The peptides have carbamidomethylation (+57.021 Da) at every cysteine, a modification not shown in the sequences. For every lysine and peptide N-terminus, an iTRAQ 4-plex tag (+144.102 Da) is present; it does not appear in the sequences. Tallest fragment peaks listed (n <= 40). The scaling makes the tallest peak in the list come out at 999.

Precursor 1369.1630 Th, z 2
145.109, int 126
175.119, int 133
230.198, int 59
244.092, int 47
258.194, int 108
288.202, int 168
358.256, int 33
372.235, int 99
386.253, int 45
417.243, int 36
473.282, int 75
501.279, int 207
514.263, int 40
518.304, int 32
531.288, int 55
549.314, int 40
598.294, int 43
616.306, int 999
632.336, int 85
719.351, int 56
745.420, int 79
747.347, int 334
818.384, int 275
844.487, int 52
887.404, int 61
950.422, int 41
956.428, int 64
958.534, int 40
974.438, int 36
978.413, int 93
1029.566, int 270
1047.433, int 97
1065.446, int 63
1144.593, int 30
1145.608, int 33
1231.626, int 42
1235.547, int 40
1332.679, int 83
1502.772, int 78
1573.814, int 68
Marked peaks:
175.119  y1
288.202  y2
417.243  y3
531.288  y4
632.336  y5
745.420  y6
844.487  y7
958.534  y8
1029.566  y9
1144.593  y10
1231.626  y11
1332.679  y12
1502.772  y14
1573.814  y15
258.194  b1
372.235  b2
501.279  b3
616.306  b4
747.347  b5
818.384  b6
978.413  b7
1065.446  b8
1235.547  b10
514.263  y4-NH3
598.294  b4-H2O
1047.433  b8-H2O
230.198  a1
473.282  a3
719.351  a5
950.422  a7
244.092  internal NE
145.109  cleaved tag
Putative peptide: LNEDMACSVAGITSDANVLTNELR
Reliability: confident
Modified residues: only the fixed ones; Calculated mass: 2736.3180 Da; Bond coverage: 22 of 23; Precursor neutral mass: 2736.311 Da; Order not fixed by the main ion series: G11-I12

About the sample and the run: The sample was sourced from Mus musculus. Conditions of this sample: material: sperm; itraq mix: Cmtm4 knockout and wild type. Digestion protease: trypsin. Instrument used: Q Exactive.